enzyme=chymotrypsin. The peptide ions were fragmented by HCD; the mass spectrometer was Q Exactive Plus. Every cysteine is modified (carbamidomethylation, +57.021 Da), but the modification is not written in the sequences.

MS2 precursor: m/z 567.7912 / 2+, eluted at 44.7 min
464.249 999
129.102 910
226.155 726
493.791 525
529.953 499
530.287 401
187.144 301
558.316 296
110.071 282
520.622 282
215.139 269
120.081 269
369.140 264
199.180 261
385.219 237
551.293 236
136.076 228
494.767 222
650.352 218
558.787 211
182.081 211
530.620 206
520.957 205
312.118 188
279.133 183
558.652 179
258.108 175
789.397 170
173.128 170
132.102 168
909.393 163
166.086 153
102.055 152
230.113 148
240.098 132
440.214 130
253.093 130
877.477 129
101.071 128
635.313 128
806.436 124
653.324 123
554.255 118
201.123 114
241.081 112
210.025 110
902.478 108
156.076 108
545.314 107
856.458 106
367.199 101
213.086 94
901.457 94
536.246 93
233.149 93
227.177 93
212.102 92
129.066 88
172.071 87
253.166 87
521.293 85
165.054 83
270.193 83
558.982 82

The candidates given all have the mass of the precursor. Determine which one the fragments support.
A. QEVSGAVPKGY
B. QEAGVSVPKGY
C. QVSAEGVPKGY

B

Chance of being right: 99%
Fragment annotation: 464.249 = y(4) | 369.140 = b(4)-NH3 | 136.076 = Imm-Y | 650.352 = y(6) | 558.787 = prec-H2O^2 | 182.081 = y(1) | 312.118 = b(3)-NH3 | 258.108 = b(2) | 102.055 = Imm-E | 230.113 = a(2) | 240.098 = b(2)-H2O | 877.477 = y(9) | 101.071 = a(1) | 806.436 = y(8) | 653.324 = b(7)-H2O | 554.255 = b(6)-H2O | 241.081 = b(2)-NH3 | 367.199 = y(3)